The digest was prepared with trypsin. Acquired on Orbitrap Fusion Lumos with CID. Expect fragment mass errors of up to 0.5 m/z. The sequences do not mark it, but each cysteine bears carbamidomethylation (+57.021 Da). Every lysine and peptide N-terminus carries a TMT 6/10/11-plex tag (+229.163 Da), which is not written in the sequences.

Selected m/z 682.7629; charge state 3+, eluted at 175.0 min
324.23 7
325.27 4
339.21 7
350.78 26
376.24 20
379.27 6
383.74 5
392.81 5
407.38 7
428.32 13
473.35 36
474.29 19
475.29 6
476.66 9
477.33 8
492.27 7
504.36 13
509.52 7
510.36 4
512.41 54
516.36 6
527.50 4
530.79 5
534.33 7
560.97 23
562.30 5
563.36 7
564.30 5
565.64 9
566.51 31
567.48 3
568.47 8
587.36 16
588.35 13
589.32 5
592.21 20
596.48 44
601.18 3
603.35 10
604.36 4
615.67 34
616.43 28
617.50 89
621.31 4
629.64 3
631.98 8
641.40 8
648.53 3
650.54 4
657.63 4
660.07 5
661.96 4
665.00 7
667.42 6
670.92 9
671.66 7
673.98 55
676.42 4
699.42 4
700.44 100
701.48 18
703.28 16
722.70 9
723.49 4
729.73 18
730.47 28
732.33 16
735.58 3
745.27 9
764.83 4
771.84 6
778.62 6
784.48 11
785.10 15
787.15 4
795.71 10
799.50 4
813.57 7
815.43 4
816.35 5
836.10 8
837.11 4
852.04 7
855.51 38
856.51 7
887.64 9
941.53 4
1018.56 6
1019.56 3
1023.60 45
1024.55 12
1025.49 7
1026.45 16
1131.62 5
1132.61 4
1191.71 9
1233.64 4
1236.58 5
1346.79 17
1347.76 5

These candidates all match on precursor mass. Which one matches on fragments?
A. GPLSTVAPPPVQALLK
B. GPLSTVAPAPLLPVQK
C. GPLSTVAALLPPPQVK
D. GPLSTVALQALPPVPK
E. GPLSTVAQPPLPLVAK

Result: B, GPLSTVAPAPLLPVQK. The matched b and y ions number 7 for A, 17 for B, 14 for C, 9 for D and 7 for E.

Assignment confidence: 99%
Matched peaks: 350.78 (y4++) | 376.24 (y1) | 428.32 (b7++) | 476.66 (b8++) | 504.36 (y2) | 512.41 (b9++) | 560.97 (b10++) | 596.48 (y9++) | 603.35 (y3) | 604.36 (y3 iso1) | 617.50 (b11++) | 631.98 (y10++) | 667.42 (b5-H2O) | 673.98 (b12++) | 700.44 (y4) | 701.48 (y4 iso1) | 722.70 (b13++) | 732.33 (y12++) | 784.48 (b6) | 813.57 (y5) | 855.51 (b7) | 856.51 (b7 iso1) | 1023.60 (b9 or y7) | 1191.71 (y9) | 1233.64 (b11) | 1346.79 (b12) | 1347.76 (b12 iso1)